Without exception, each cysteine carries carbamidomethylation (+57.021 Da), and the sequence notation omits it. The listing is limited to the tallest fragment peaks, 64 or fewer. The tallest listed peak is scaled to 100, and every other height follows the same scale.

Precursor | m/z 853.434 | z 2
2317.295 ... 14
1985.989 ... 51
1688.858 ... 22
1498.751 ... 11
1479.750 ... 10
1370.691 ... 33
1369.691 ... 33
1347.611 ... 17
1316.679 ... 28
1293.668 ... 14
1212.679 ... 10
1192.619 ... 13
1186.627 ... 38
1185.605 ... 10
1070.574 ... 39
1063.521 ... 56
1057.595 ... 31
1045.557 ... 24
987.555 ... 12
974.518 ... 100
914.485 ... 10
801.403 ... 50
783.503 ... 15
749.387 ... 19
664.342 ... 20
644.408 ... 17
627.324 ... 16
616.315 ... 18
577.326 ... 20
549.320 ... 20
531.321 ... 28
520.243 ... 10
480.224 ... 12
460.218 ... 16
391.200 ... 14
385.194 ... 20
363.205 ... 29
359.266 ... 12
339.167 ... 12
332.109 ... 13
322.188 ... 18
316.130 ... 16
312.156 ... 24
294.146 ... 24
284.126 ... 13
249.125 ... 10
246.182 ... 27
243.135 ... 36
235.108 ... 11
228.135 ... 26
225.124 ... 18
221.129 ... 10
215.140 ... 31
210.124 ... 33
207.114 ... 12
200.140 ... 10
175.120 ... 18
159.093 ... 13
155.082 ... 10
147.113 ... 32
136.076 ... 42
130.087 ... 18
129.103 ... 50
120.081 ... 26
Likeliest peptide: [+27.9949]-KAYEEANDLLGDIVK
Confidence in the match: very weak
Could also be: K[+27.9949]AYEEANDLLGDIVK - very weak
Observed mass: 1704.853 Da
Fragment assignments, taking the likeliest candidate:
2317.295 ... 14 [unassigned]
1985.989 ... 51 [unassigned]
1688.858 ... 22 [unassigned]
1498.751 ... 11 [unassigned]
1479.750 ... 10 [unassigned]
1370.691 ... 33 [unassigned]
1369.691 ... 33 [unassigned]
1347.611 ... 17 [b12]
1316.679 ... 28 [unassigned]
1293.668 ... 14 [unassigned]
1212.679 ... 10 [unassigned]
1192.619 ... 13 [unassigned]
1186.627 ... 38 [y11]
1185.605 ... 10 [unassigned]
1070.574 ... 39 [unassigned]
1063.521 ... 56 [unassigned]
1057.595 ... 31 [y10]
1045.557 ... 24 [unassigned]
987.555 ... 12 [unassigned]
974.518 ... 100 [unassigned]
914.485 ... 10 [unassigned]
801.403 ... 50 [unassigned]
783.503 ... 15 [unassigned]
749.387 ... 19 [unassigned]
664.342 ... 20 [unassigned]
644.408 ... 17 [y6]
627.324 ... 16 [unassigned]
616.315 ... 18 [unassigned]
577.326 ... 20 [unassigned]
549.320 ... 20 [unassigned]
531.321 ... 28 [y5]
520.243 ... 10 [b4]
480.224 ... 12 [unassigned]
460.218 ... 16 [unassigned]
391.200 ... 14 [b3]
385.194 ... 20 [unassigned]
363.205 ... 29 [a3]
359.266 ... 12 [y3]
339.167 ... 12 [unassigned]
332.109 ... 13 [unassigned]
322.188 ... 18 [unassigned]
316.130 ... 16 [unassigned]
312.156 ... 24 [unassigned]
294.146 ... 24 [unassigned]
284.126 ... 13 [unassigned]
249.125 ... 10 [unassigned]
246.182 ... 27 [y2]
243.135 ... 36 [unassigned]
235.108 ... 11 [unassigned]
228.135 ... 26 [b2]
225.124 ... 18 [unassigned]
221.129 ... 10 [unassigned]
215.140 ... 31 [unassigned]
210.124 ... 33 [b2-H2O]
207.114 ... 12 [unassigned]
200.140 ... 10 [a2]
175.120 ... 18 [unassigned]
159.093 ... 13 [unassigned]
155.082 ... 10 [unassigned]
147.113 ... 32 [y1]
136.076 ... 42 [Y immonium]
130.087 ... 18 [y1-NH3]
129.103 ... 50 [a1]
120.081 ... 26 [unassigned]

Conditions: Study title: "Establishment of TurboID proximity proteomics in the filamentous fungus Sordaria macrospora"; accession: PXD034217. The analysed material came from Sordaria macrospora. Experimental condition: material: mycelium; medium: Sordaria Westergaard's medium with 50 nM biotin and 40 mg/L arginine; time: 4 days growth; treatment: biotin boost 10 µM, 30 min; extract: biotin affinity purification (Strep-Tactin). Protease for the digest: trypsin. Measured on Q Exactive HF. Peaks come from MaxQuant's processed lists, in which most multiply charged fragments are given as 1+.